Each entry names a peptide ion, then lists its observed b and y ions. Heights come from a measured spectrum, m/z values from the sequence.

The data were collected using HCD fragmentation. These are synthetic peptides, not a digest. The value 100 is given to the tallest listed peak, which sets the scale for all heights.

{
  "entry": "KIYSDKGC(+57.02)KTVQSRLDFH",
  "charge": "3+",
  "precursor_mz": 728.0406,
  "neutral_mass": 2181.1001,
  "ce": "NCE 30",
  "mz": [156.077,242.186,303.145,405.250,418.172,451.728,501.262,540.779,551.786,591.303,607.309,615.833,640.837,687.357,695.848,704.866,724.359,735.404,774.389,788.407,845.920,882.975,889.436,902.448,940.488,952.456,970.968,1001.516,1014.023,1027.510,1102.564],
  "i": [82,12,50,6,3,2,3,7,3,5,13,3,5,3,6,2,18,5,9,33,13,3,30,25,63,4,100,10,26,30,14],
  "label": ["y1","b2","y2","b3","y3","y7(2+)","y8(2+)","b9(2+)","y9(2+)","b10(2+)","b5","y10(2+)","b11(2+)","y5","y11(2+)","b12(2+)","y12(2+)","b6","y6","y13(2+)","y14(2+)","b15(2+)","y15(2+)","y7","b16(2+)","b8","y16(2+)","y8","b17(2+)","y17(2+)","y9"]
}

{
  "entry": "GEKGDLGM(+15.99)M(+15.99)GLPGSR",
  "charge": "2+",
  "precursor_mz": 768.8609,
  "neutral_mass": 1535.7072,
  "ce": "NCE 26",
  "mz": [175.119,187.071,262.151,315.166,319.172,372.188,416.225,469.215,487.215,529.309,586.331,600.299,611.781,657.320,675.829,733.366,740.350,804.356,880.402,937.423,951.391,1008.412,1050.507,1121.497,1165.534,1218.549,1222.555,1275.571,1362.603],
  "i": [5,2,2,5,4,6,100,1,22,2,12,19,2,3,50,7,5,4,5,28,3,2,19,43,6,2,26,1,2],
  "label": ["y1","b2","y2","b3","y3","b4","y4","y9(2+)","b5","y5","y6","b6","y12(2+)","b7","y13(2+)","y7","y14(2+)","b8","y8","y9","b9","b10","y10","b11","y11","b12","y12","b13","b14"]
}

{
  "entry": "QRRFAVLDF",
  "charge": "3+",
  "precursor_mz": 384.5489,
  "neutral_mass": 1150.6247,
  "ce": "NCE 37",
  "mz": [166.086,221.138,294.672,330.190,379.725,436.267,493.780,659.374,758.442],
  "i": [100,15,6,33,24,6,20,8,8],
  "label": ["y1","b3(2+)","b4(2+)","b5(2+)","b6(2+)","b7(2+)","b8(2+)","b5","b6"]
}

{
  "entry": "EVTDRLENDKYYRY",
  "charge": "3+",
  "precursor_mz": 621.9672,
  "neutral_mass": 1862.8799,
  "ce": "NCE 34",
  "mz": [182.081,229.118,251.126,330.166,332.658,338.182,396.706,454.219,501.246,511.241,575.762,601.294,632.304,664.309,682.328,710.354,714.378,767.868,792.404,818.392,841.910,843.421,867.926,907.431,957.464,1021.474,1072.491,1150.516,1200.585,1263.600],
  "i": [9,17,1,1,3,21,15,6,71,9,1,4,3,99,2,17,3,12,28,100,1,6,13,8,3,7,9,2,1,2],
  "label": ["y1","b2","y3(2+)","b3","y4(2+)","y2","y5(2+)","y6(2+)","y3","y7(2+)","y8(2+)","b5","y9(2+)","y4","b11(2+)","y10(2+)","b6","y11(2+)","y5","y12(2+)","b13(2+)","b7","y13(2+)","y6","b8","y7","b9","y8","b10","y9"]
}

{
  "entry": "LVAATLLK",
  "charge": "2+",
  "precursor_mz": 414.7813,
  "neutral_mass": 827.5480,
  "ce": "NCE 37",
  "mz": [147.113,213.160,260.197,284.197,373.281,474.329,545.366,616.403],
  "i": [87,5,100,7,4,3,3,6],
  "label": ["y1","b2","y2","b3","y3","y4","y5","y6"]
}

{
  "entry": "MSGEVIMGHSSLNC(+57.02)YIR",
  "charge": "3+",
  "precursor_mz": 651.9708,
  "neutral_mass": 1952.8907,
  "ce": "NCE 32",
  "mz": [175.119,219.080,575.277,603.788,611.297,669.308,725.340,725.850,775.384,838.424,839.906,868.416,911.932,925.456,1012.488,1149.547,1206.568,1337.609,1450.693],
  "i": [31,25,32,25,8,57,19,37,45,23,8,63,93,35,100,28,93,70,11],
  "label": ["y1","b2","y9(2+)","y10(2+)","y4","y11(2+)","y5","y12(2+)","y13(2+)","y6","y14(2+)","y15(2+)","y16(2+)","y7","y8","y9","y10","y11","y12"]
}

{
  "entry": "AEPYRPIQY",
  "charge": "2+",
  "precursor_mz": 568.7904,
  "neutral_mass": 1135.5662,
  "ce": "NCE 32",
  "mz": [182.081,201.087,310.140,468.751,520.277,617.304,676.378,827.441,839.441,936.494,955.500],
  "i": [18,23,5,36,4,3,10,5,19,100,5],
  "label": ["y1","b2","y2","y7(2+)","y4","b5","y5","b7","y6","y7","b8"]
}

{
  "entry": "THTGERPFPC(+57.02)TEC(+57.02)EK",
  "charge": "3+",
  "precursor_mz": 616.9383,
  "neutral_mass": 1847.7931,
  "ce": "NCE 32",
  "mz": [147.113,239.114,436.186,462.184,512.254,707.314,755.327,805.851,923.360],
  "i": [11,61,9,6,5,7,28,100,12],
  "label": ["y1","b2","y3","y7(2+)","b9(2+)","b12(2+)","y12(2+)","y13(2+)","y7"]
}

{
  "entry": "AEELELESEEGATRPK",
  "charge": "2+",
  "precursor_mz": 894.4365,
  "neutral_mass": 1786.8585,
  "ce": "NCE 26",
  "mz": [201.087,244.166,330.130,400.267,443.214,501.314,572.256,572.352,629.373,673.333,685.340,729.875,758.416,794.397,814.383,887.458,901.415,974.490,1103.533,1159.500,1216.617,1345.659,1544.708],
  "i": [33,43,65,7,44,9,66,10,50,12,30,41,27,45,23,36,9,99,100,33,62,29,10],
  "label": ["b2","y2","b3","y3","b4","y4","b5","y5","y6","y12(2+)","b6","y13(2+)","y7","y14(2+)","b7","y8","b8","y9","y10","b10","y11","y12","b14"]
}

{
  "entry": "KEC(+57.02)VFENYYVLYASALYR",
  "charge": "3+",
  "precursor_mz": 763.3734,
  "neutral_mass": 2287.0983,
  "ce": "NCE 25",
  "mz": [175.119,338.182,418.175,422.222,451.266,454.203,478.764,517.244,522.303,528.298,535.734,609.336,617.266,664.312,666.800,680.373,723.342,793.355,804.874,840.392,843.436,907.398,956.520,1055.588,1070.461,1218.652,1233.525,1332.593,1445.677],
  "i": [7,15,1,7,14,3,7,7,23,2,21,61,20,5,28,73,12,5,3,3,100,14,56,21,29,5,24,29,12],
  "label": ["y1","y2","b3","y7(2+)","y3","b7(2+)","y8(2+)","b4","y4","y9(2+)","b8(2+)","y5","b9(2+)","b5","b10(2+)","y6","b11(2+)","b6","b12(2+)","b13(2+)","y7","b7","y8","y9","b8","y10","b9","b10","b11"]
}

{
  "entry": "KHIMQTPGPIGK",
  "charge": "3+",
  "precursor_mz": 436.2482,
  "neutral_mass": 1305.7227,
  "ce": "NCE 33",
  "mz": [147.113,204.134,207.639,266.161,284.676,317.218,319.676,335.200,370.200,379.245,414.271,418.726,447.237,471.293,510.286,568.345,580.816,589.821,638.344,669.393,739.392,797.452,893.466],
  "i": [16,31,4,11,35,5,2,2,2,13,30,1,2,42,6,100,3,2,11,8,6,1,2],
  "label": ["y1","y2","y4(2+)","b2","y6(2+)","y3","b5(2+)","y7(2+)","b6(2+)","b3","y4","b7(2+)","b8(2+)","y5","b4","y6","b11(2+)","y11(2+)","b5","y7","b6","y8","b8"]
}

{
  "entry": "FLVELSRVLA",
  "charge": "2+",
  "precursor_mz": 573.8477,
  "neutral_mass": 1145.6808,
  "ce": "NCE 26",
  "mz": [203.139,261.160,302.207,329.716,360.228,423.248,443.771,458.309,472.782,489.271,500.314,529.324,545.341,602.355,658.425,689.387,787.467,845.488,886.536,944.556,999.620,1057.641],
  "i": [10,74,1,1,12,20,8,5,9,7,1,3,28,2,38,1,68,10,100,30,7,1],
  "label": ["y2","b2","y3","y6(2+)","b3","b7(2+)","y8(2+)","y4","b8(2+)","b4","y9(2+)","b9(2+)","y5","b5","y6","b6","y7","b7","y8","b8","y9","b9"]
}

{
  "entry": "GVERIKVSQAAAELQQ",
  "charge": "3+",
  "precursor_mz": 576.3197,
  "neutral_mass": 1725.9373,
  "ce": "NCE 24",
  "mz": [147.076,157.097,275.135,286.140,388.219,442.241,499.293,517.262,534.812,555.325,570.330,588.299,605.849,670.370,683.420,726.912,790.941,869.520,997.579,1068.616,1139.653,1210.690,1339.733,1452.817],
  "i": [100,1,10,1,2,3,1,1,3,7,9,1,14,95,3,74,80,1,2,2,1,1,1,1],
  "label": ["y1","b2","y2","b3","y3","b4","b9(2+)","y4","b10(2+)","b5","b11(2+)","y5","b12(2+)","b13(2+)","b6","b14(2+)","b15(2+)","b8","b9","b10","b11","b12","b13","b14"]
}

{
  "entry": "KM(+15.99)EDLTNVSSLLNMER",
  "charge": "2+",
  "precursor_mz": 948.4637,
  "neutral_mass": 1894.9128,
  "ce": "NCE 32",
  "mz": [175.119,276.138,405.180,435.202,549.245,662.329,775.413,862.445,947.450,949.477,1048.546,1162.589,1263.636,1376.720,1491.747,1620.790],
  "i": [18,4,3,4,9,8,3,9,3,100,10,15,20,15,5,7],
  "label": ["y1","b2","b3","y3","y4","y5","y6","y7","b8","y8","y9","y10","y11","y12","y13","y14"]
}